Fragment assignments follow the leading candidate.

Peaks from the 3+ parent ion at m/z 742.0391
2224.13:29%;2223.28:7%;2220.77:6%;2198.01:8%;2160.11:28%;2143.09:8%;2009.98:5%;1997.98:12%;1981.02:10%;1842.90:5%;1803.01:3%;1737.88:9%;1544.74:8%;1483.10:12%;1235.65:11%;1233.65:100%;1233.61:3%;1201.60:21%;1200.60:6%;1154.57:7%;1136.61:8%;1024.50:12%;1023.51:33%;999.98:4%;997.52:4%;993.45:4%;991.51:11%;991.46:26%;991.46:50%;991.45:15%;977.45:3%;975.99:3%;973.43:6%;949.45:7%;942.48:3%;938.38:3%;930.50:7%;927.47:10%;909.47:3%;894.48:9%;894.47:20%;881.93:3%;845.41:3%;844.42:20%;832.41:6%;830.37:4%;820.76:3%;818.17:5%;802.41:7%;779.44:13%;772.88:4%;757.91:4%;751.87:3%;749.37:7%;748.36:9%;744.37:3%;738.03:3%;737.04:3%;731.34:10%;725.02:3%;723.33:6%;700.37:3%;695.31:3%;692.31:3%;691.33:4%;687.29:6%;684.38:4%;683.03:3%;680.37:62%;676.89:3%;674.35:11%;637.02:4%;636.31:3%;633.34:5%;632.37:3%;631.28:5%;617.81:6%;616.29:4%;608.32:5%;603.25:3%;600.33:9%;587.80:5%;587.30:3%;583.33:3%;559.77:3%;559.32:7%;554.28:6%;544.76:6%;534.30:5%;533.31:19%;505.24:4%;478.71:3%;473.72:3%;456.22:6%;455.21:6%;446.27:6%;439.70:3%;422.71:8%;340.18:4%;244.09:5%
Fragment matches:
446.27: y4
533.31: y5
680.37: y6
779.44: y7
894.47: y8
1023.51: y9
1136.61: y10
1233.65: y11
1737.88: y15
1981.02: y17
244.09: b2
731.34: b6
844.42: b7
422.71: b7^2
991.46: b8
544.76: b9^2
1201.60: b10
723.33: b12^2
1544.74: b13
772.88: b13^2
608.32: y11-H2O^2
973.43: b8-H2O
455.21: internal PIED
554.28: internal PIEDV
Matches:
1) DQDKPFLM(+15.99)PIEDVFSITGR: 99%
Modified residues: oxidation on M8
Elemental formula: C99H154N24O32S
Precursor mass error: +3.3 ppm
Intensity explained: 48%
Bond coverage: 12 of 18
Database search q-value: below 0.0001
Taxon: Chryseobacterium nematophagum
Neutral mass: 2223.095 Da
Residues the ladder does not order: D1-Q2, D3-K4, P5-F6, I16-R19

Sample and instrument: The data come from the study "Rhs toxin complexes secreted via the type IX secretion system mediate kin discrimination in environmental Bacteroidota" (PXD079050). The sample originates from Chryseobacterium nematophagum. Recorded for this sample: material: culture supernatant (secreted proteins); time: overnight culture; extract: TCA precipitation. Proteins were digested with trypsin. Source instrument: timsTOF HT.